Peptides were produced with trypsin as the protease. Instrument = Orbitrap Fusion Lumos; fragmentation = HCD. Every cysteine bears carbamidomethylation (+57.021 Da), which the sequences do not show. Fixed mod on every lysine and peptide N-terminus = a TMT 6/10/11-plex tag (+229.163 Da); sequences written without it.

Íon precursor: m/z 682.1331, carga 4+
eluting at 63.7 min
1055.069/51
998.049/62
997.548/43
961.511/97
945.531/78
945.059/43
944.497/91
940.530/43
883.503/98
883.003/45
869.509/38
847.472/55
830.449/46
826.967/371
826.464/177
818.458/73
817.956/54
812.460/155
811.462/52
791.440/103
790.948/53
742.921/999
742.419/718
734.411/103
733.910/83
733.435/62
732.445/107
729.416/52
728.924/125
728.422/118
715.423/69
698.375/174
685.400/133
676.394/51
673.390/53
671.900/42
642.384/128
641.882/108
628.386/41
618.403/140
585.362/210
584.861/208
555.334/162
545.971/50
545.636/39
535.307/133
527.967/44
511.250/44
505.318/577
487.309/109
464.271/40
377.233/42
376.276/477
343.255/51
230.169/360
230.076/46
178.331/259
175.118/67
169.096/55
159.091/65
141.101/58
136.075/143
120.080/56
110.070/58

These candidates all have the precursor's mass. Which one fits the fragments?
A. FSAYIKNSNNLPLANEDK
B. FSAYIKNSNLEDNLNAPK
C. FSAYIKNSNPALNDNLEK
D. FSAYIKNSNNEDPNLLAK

Result: C, FSAYIKNSNPALNDNLEK. b and y ions matched to peaks: 10 for A, 10 for B, 18 for C and 10 for D.

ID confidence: firm, 99%
Fragment assignments: 120.08 [F immonium], 136.08 [Y immonium], 141.10 [int PA-CO], 169.10 [int PA], 230.08 [int ND], 230.17 [intact tag], 376.28 [y1], 464.27 [b2], 487.31 [y2-H2O], 505.32 [y2], 511.25 [int PALND], 535.31 [b3], 584.86 [b6^2+], 585.36 [b6^2+ isotope], 618.40 [y3], 641.88 [b7^2+], 642.38 [b7^2+ isotope], 676.39 [b8-H2O^2+], 685.40 [b8^2+], 698.38 [b4], 715.42 [y4-NH3], 732.45 [y4], 733.91 [b9-NH3^2+], 734.41 [b9-NH3^2+ isotope], 742.42 [b9^2+], 742.92 [b9^2+ isotope], 790.95 [b10^2+], 811.46 [b5], 817.96 [b11-NH3^2+], 818.46 [b11-NH3^2+ isotope], 826.46 [b11^2+], 830.45 [y5-NH3], 847.47 [y5], 883.00 [b12^2+], 944.50 [y6-NH3], 961.51 [y6], 997.55 [b14^2+], 998.05 [b14^2+ isotope]